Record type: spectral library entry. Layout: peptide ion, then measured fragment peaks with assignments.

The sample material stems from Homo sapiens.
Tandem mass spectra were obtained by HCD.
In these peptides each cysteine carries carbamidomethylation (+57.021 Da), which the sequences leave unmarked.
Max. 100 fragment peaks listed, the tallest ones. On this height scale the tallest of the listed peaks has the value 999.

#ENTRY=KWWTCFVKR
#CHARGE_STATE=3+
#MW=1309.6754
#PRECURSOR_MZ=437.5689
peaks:
(101.072 111)
(101.108 62) = a1
(102.056 129)
(103.022 50)
(104.054 127)
(110.072 130)
(116.017 48)
(116.071 27)
(120.081 549) = immonium F
(129.066 64)
(129.103 999)
(130.050 59)
(130.066 368)
(130.087 119)
(132.081 112)
(133.043 129) = immonium C(cam)
(136.076 362)
(139.087 67)
(143.118 175)
(147.113 250)
(158.093 29) = b2++
(159.092 535) = immonium W
(159.113 50)
(170.061 136)
(171.113 125)
(175.120 443) = y1
(178.054 28)
(185.165 59)
(197.129 147)
(199.181 120)
(204.135 76)
(207.114 49)
(214.099 159)
(215.140 105)
(223.109 55)
(233.093 55)
(243.134 62)
(244.167 41)
(249.124 27)
(251.103 28)
(260.143 47)
(260.198 68)
(267.118 90)
(270.161 61)
(272.173 47)
(275.180 45) = y4++
(277.118 54)
(279.101 42)
(288.203 51)
(298.156 89) = b2-NH3
(303.215 171) = y2
(319.111 28)
(333.189 98)
(345.173 115)
(345.700 59)
(353.183 46)
(355.195 75) = y5++
(373.166 75)
(402.244 64)
(402.290 162)
(405.719 80) = y6++
(418.214 60)
(420.720 52)
(431.892 232) = parent-NH3+++
(440.197 48)
(446.274 60)
(476.245 80)
(482.220 89)
(490.248 121) = y7-NH3++
(498.760 252) = y7++
(502.325 49)
(517.744 28)
(518.756 52)
(530.306 112)
(541.738 79)
(549.352 215) = y4
(560.318 92)
(577.293 64)
(583.285 133) = y8-NH3++
(589.793 51)
(591.799 211) = y8++
(595.303 120)
(602.316 60) = b4
(613.360 63)
(649.331 50)
(652.346 28)
(659.359 70)
(660.352 27)
(689.366 89)
(690.394 27)
(703.420 42)
(705.332 49)
(709.381 162) = y5
(710.325 102)
(776.390 86)
(810.431 385) = y6
(812.423 45)
(840.437 28)
(996.505 100) = y7
(1036.501 61)
$$$$
Confidence: confident

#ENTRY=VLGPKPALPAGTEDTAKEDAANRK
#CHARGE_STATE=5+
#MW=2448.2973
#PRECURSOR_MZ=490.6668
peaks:
(102.055 72) = immonium E
(110.072 162)
(120.081 100)
(129.103 485) = y1-H2O
(131.082 68)
(136.076 275)
(141.103 470)
(147.113 68) = y1
(159.077 93)
(169.097 356)
(175.119 118)
(183.113 213)
(185.165 535) = a2
(201.124 410)
(213.160 244) = b2
(222.363 127)
(226.118 68) = int. PAG
(226.156 130)
(229.119 360)
(270.109 62)
(280.170 232) = y5++
(282.181 122) = int. PAL
(283.176 120) = int. GPK
(323.148 81)
(327.166 74) = int. PAGT
(329.194 247)
(368.532 122) = y10+++
(393.201 90) = y7-H2O++
(414.705 159)
(414.955 69)
(417.257 156) = y3
(419.208 779)
(419.459 612)
(422.215 79)
(438.913 80)
(447.252 203)
(451.267 416)
(458.214 64)
(466.253 176) = y8++
(483.571 61) = y13+++
(483.907 97) = y13+++ 13C
(485.571 91)
(486.208 80)
(487.263 302) = parent-NH3^5
(488.297 180) = y4
(496.575 122)
(501.771 144) = y9++
(502.578 156) = y14+++
(507.329 102) = int. PKPAL
(512.294 65)
(515.911 110)
(520.253 93)
(520.588 100)
(526.259 93) = y15+++
(526.592 121) = y15+++ 13C
(536.357 219)
(539.792 218)
(546.338 83)
(552.294 281) = y10++
(552.604 115)
(552.938 132)
(557.282 82)
(558.247 144)
(558.300 519)
(558.609 757) = y16+++
(559.340 154)
(564.352 999)
(571.236 146) = int. PAGTED
(585.279 177)
(601.238 72)
(609.809 308) = y11++
(612.317 77)
(612.818 79)
(621.323 948)
(657.368 719)
(663.419 738) = b7
(665.324 86) = y12-H2O++
(669.834 88)
(670.330 100)
(674.322 287)
(677.435 216)
(678.837 617)
(684.346 65)
(689.319 94)
(700.308 123)
(714.320 77)
(724.847 192) = y13++
(744.362 86) = y14-H2O++
(744.857 132) = y14-NH3++
(748.508 90) = a8
(753.364 673) = y14++
(756.438 311)
(776.504 498) = b8
(779.875 81) = y15-H2O++
(780.377 96) = y15-NH3++
(788.883 656) = y15++
(803.401 340) = y7
(837.406 120) = y16++
(893.495 105)
(931.493 107) = y8
$$$$
Confidence: confident